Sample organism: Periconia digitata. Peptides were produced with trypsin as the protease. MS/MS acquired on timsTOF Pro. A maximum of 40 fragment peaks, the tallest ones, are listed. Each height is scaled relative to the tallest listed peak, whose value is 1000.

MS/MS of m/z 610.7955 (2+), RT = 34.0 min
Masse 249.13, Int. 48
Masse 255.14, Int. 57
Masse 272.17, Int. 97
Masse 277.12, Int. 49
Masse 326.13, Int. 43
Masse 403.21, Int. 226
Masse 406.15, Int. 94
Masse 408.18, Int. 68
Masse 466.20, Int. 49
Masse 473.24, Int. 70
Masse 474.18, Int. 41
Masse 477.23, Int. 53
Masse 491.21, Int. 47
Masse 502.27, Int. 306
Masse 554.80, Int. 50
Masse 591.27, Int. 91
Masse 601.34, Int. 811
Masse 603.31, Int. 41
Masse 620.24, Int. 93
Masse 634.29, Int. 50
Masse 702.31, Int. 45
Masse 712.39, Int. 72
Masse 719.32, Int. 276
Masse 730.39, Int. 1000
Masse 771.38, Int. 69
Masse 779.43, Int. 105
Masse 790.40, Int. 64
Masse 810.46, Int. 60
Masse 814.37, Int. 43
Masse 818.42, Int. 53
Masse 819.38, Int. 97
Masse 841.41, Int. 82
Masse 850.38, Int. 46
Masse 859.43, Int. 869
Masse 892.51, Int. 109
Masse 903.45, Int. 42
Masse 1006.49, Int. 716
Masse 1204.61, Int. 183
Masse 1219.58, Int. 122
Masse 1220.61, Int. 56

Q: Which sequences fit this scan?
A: DVFEEVVMPR
P(correct): 99%

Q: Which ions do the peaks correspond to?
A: y6 730.39; y7 859.43; y5 601.34; y8 1006.49; y4 502.27; b6 719.32; y3 403.21; y2 272.17; b5 620.24; y7-H2O 841.41; y6-H2O 712.39; y2-NH3 255.14; b4 491.21

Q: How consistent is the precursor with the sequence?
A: A theoretical m/z of 610.8026 puts the error at -11.7 ppm.